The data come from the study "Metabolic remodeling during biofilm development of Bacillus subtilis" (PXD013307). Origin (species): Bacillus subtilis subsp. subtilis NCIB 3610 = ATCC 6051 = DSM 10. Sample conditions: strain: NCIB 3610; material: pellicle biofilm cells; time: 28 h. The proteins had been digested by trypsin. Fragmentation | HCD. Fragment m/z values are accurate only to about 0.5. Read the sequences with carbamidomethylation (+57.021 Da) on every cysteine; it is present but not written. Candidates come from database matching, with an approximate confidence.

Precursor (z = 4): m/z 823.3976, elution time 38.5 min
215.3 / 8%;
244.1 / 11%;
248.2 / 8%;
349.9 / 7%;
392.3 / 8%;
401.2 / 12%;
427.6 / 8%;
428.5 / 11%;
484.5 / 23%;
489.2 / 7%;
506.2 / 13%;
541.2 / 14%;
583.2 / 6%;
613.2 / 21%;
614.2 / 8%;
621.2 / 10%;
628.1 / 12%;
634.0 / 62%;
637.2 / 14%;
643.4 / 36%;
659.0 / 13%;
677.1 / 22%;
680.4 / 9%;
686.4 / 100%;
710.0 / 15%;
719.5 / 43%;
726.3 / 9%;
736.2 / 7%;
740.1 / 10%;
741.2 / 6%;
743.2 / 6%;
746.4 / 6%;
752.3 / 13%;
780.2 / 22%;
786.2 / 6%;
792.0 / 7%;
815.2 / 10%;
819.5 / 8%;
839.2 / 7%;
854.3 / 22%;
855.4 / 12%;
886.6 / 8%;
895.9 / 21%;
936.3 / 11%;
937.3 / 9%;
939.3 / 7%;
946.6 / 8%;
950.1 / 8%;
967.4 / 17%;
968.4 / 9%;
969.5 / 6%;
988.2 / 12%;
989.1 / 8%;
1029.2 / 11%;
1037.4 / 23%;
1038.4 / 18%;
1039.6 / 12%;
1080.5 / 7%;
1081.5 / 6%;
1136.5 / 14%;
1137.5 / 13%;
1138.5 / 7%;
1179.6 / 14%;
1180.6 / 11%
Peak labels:
mz,ion
248.2,y2
392.3,y4
506.2,y5
621.2,y6
736.2,y7
936.3,y9
1037.4,y10
1136.5,y11
988.2,y18²⁺
401.2,b3
613.2,b5
726.3,b6
854.3,b7
427.6,b7²⁺
1080.5,b9
1179.6,b10
643.4,b16³⁺
686.4,b17³⁺
719.5,b18³⁺
752.3,b19³⁺
489.2,y5-NH3
659.0,b11²⁺ or y18³⁺
967.4,b8 or b25³⁺
614.2,b5+i
855.4,b7+i
1038.4,y10+i
1180.6,b10+i
Rank 1: ERDPDIQIIVHPECSHEVVTLSDDNGSTK (99%)
Elemental formula: C137H220N40O52S; Matched intensity: 52%; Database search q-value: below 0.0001; Protein match: Quinolinate synthase (nadA, Q9KWZ1); Location: 246-274; Protein's organism: Bacillus subtilis; Observed mass: 3289.561 Da; Stretches of unproven order: E1-D3, P4-D5, P12-H16, L21-S22, G26-S27, T28-K29